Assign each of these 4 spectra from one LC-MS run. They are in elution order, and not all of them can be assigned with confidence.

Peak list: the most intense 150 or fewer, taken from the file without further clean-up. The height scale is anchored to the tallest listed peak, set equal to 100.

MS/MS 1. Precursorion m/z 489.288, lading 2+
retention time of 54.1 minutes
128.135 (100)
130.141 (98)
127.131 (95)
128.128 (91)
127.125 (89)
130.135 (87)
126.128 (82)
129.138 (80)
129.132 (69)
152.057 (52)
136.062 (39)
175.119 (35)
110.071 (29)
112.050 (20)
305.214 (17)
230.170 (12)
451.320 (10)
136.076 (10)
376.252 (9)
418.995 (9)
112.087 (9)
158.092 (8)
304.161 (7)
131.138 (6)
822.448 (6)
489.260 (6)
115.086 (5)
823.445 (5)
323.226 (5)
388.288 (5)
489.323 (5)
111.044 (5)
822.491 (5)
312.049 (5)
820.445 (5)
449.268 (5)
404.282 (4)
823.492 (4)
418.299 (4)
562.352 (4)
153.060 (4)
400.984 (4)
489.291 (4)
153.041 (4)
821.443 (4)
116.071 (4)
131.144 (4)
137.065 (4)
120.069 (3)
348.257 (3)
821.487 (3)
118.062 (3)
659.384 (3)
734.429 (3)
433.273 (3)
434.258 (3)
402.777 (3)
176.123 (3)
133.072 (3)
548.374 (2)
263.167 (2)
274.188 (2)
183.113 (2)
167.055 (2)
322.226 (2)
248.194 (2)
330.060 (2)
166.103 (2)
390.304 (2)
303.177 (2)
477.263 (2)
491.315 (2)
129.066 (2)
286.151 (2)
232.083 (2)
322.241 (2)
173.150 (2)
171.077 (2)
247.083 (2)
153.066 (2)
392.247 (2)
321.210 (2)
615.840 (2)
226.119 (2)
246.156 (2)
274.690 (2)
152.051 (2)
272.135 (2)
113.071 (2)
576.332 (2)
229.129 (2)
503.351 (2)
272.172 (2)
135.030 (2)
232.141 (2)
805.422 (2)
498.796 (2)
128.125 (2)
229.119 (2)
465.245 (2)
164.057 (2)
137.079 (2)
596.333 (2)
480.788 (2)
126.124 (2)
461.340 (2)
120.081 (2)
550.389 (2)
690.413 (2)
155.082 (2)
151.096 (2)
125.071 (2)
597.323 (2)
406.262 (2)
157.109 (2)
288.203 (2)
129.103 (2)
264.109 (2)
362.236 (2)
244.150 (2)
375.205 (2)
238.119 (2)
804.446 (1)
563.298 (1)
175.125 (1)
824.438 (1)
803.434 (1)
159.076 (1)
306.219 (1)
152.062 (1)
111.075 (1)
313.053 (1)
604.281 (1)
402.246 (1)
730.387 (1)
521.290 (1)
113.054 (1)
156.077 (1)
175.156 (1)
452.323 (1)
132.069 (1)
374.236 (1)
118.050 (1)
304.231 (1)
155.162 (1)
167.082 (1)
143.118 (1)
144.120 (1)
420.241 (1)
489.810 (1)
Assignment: unidentified

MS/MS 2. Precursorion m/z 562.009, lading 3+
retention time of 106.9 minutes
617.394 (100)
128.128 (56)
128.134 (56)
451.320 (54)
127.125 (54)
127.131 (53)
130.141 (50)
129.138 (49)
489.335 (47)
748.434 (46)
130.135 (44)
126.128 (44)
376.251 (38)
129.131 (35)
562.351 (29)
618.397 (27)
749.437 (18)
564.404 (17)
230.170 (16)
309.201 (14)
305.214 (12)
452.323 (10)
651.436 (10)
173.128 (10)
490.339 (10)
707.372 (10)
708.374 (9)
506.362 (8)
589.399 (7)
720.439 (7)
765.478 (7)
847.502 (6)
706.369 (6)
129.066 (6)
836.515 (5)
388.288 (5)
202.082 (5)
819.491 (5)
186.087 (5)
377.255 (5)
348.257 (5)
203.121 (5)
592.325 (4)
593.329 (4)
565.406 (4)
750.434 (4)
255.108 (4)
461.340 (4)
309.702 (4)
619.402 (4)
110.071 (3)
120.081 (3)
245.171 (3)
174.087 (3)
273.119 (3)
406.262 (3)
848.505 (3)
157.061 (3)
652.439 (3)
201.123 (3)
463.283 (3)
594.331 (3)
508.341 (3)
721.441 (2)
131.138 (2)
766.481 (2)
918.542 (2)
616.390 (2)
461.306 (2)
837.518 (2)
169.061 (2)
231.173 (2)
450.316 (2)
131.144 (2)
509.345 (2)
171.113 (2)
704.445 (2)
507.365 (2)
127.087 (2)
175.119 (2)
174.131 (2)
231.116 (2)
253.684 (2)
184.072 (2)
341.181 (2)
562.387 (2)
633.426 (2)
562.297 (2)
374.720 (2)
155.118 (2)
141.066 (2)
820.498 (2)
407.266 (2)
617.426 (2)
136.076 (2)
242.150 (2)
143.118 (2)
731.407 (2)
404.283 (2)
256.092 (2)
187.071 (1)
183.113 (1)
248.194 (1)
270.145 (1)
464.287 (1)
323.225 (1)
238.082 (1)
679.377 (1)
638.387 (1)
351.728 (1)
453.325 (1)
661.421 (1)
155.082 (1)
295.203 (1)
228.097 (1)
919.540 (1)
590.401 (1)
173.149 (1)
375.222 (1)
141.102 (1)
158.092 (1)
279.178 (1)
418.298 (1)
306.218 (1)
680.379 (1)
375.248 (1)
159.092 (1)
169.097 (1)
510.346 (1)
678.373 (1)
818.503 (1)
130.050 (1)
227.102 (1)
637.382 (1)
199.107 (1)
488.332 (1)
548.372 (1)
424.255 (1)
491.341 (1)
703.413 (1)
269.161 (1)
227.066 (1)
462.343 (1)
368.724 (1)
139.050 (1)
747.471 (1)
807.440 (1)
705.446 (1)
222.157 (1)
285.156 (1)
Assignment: unassigned

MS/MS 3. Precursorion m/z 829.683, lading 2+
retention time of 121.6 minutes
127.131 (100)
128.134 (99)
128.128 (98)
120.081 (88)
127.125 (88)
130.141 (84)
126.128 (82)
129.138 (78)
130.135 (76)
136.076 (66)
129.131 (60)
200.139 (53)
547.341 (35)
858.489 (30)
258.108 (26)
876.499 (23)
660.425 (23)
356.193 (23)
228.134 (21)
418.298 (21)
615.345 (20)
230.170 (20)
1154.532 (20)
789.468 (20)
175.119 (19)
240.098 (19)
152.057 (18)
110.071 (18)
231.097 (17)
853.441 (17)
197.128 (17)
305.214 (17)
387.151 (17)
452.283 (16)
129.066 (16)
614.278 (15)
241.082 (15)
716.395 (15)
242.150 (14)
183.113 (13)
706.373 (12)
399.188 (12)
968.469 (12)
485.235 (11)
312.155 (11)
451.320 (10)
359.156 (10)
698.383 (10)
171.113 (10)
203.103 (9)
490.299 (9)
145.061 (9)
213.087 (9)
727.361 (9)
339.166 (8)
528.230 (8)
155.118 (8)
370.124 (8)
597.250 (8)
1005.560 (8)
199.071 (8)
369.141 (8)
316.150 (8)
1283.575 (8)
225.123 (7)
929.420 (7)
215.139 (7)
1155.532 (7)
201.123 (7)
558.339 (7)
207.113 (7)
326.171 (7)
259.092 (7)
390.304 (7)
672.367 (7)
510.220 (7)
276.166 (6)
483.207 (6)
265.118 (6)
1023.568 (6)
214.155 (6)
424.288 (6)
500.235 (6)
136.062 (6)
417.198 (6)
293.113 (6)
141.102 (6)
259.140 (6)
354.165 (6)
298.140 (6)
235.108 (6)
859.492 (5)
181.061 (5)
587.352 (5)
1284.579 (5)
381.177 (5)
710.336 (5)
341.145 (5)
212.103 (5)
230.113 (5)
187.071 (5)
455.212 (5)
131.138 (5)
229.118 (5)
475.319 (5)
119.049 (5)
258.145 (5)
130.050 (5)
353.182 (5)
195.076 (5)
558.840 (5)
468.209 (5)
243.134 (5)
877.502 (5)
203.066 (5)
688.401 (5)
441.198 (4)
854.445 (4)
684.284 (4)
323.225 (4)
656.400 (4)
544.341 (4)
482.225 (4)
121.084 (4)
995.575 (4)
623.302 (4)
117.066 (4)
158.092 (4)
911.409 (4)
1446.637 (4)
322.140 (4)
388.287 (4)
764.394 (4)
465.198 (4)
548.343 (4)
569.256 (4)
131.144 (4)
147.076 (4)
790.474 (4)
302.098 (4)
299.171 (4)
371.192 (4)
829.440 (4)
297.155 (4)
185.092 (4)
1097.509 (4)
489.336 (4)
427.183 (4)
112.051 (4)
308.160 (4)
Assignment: none found

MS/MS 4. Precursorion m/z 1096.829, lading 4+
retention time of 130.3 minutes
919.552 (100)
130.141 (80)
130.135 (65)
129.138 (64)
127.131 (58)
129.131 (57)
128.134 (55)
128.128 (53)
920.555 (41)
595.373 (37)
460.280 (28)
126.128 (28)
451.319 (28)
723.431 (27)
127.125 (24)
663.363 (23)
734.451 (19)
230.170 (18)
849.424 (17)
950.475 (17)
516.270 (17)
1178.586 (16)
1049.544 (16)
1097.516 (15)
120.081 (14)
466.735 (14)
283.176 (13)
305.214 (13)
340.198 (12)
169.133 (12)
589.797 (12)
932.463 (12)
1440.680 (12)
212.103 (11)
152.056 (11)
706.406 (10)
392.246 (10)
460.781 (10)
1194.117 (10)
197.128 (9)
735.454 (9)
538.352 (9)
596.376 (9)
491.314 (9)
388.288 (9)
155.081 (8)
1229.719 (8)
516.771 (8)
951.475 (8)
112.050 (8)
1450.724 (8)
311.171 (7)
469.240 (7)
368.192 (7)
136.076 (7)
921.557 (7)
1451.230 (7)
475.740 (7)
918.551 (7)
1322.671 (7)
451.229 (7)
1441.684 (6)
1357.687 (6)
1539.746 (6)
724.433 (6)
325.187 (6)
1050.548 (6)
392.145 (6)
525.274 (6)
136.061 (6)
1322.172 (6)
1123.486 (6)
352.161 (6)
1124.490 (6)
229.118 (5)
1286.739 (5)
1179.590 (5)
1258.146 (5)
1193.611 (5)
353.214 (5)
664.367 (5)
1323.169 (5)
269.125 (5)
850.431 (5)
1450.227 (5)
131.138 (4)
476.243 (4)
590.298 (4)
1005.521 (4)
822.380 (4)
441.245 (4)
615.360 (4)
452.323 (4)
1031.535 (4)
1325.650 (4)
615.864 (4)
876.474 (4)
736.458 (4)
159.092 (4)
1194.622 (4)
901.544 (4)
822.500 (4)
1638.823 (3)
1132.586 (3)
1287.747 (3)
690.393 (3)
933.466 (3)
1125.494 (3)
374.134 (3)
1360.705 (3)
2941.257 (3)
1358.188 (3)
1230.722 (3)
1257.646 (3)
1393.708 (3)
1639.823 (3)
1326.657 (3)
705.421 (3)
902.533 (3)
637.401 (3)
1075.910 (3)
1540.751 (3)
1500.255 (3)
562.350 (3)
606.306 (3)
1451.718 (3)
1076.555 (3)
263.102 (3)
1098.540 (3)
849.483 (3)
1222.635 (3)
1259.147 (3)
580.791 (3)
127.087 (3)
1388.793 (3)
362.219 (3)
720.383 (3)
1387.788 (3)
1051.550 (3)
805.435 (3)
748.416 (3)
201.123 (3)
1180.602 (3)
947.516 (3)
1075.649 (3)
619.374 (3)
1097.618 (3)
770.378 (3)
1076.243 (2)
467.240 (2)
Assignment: unidentified

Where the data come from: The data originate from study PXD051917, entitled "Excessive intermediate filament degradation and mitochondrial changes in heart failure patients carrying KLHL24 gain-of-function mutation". The sample was sourced from Homo sapiens. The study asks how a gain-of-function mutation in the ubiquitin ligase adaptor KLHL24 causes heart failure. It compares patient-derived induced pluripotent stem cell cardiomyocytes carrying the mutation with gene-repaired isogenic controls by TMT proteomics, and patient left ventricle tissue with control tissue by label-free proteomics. The peptides result from digestion with trypsin. The peptide ions were fragmented by HCD; the mass spectrometer was Orbitrap Exploris 480.